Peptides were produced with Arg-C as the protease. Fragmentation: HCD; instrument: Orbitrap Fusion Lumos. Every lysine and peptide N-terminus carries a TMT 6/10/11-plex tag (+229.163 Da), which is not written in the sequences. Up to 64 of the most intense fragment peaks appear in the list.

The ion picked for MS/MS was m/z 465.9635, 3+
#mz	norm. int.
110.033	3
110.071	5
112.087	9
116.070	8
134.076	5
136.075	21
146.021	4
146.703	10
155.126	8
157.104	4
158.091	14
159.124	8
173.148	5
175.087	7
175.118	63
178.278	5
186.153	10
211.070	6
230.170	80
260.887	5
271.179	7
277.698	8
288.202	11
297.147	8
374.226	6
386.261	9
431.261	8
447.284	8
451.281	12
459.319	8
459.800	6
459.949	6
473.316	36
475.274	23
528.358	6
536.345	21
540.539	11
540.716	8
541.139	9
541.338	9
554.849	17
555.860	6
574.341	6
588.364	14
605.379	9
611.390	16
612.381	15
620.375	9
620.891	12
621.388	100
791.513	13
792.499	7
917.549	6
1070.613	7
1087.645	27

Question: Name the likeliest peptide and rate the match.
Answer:
- GSTIKYLR 98%

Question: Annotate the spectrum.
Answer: imm. R-NH3 at 112.087; imm. Y at 136.075; y1-NH3 at 158.091; y1 at 175.118; whole tag at 230.170; y2-NH3 at 271.179; y2 at 288.202; b2 at 374.226; a3 at 447.284; b5^2 at 473.316; b3 at 475.274; b6^2 at 554.849; b4 at 588.364; b7^2 at 611.390; y4-NH3 at 791.513

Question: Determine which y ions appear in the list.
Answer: y1 and y2.